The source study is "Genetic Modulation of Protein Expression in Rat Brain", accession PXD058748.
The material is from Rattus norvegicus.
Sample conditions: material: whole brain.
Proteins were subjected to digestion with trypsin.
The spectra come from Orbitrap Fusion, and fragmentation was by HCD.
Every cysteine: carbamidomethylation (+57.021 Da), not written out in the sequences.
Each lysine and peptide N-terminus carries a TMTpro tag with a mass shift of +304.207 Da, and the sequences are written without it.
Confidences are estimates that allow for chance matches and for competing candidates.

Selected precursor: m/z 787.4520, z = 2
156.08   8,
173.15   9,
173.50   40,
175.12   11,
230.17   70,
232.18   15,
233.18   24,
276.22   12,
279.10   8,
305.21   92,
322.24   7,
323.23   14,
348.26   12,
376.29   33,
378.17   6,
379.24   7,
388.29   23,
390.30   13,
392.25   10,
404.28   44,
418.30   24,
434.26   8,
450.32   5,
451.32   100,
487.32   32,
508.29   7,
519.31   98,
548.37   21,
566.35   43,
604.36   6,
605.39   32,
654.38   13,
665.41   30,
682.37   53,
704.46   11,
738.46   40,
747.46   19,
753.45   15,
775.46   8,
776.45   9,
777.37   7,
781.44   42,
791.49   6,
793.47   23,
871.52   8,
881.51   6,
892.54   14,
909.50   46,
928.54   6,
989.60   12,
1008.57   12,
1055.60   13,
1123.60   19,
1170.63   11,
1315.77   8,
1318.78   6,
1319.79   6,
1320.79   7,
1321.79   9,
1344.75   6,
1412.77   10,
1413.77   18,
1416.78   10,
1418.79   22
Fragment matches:
451.32 y(1)+
566.35 y(2)+
665.41 y(3)+
793.47 y(4)+
892.54 y(5)+
1055.60 y(6)+
1170.63 y(7)+
404.28 b(1)+
519.31 b(2)+
682.37 b(3)+
781.44 b(4)+
909.50 b(5)+
1008.57 b(6)+
1123.60 b(7)+
775.46 y(4)-H2O+
776.45 y(4)-NH3+
376.29 a(1)+
654.38 a(3)+
753.45 a(4)+
881.51 a(5)+
279.10 internal DY
378.17 internal DYV
305.21 intact tag
Call: VDYVQVDK
Match confidence: fairly confident
Mods: only the fixed ones
Elemental formula: C59[13C]14H118N12[15N]4O21
Monoisotopic mass: 1572.9009 Da
Error: -7.2 ppm
Share of listed intensity explained: 54%
Backbone bonds with an ion: 7 of 7
Protein match: GRB2-associated-binding protein 2 (Gab2, Q9EQH1)
Residues: 630-637
Observed mass: 1572.889 Da